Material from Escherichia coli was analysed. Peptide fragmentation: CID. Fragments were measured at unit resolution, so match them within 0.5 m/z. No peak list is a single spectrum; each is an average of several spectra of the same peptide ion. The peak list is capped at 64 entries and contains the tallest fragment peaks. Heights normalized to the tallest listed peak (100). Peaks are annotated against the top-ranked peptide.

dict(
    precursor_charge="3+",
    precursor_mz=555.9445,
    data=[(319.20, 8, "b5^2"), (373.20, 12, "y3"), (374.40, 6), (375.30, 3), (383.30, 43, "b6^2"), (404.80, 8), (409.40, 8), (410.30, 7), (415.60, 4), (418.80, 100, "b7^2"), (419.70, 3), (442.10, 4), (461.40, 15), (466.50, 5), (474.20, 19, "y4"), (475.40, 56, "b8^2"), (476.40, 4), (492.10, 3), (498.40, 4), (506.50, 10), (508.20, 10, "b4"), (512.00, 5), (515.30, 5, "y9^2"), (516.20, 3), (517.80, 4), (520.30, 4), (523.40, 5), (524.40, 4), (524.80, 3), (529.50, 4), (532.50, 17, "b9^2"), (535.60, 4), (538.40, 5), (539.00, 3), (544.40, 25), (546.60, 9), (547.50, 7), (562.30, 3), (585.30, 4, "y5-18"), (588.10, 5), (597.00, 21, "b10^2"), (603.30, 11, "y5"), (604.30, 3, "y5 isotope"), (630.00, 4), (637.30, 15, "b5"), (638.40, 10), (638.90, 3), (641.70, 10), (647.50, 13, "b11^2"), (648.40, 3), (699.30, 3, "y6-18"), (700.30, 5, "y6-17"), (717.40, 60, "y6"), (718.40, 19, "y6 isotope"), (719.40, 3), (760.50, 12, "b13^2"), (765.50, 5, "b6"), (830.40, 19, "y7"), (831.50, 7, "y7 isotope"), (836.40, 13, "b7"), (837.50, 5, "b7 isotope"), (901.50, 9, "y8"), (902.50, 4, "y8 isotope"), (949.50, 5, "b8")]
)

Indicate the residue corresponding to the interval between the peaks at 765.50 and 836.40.
gap=70.90; residue=alanine (A); residue mass=71.04

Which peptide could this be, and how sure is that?
DRHVEQALNETPEK
P(correct): 0.99

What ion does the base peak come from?
m/z 418.80, ion b7^2, the first 7 residues (DRHVEQA), charge 2+.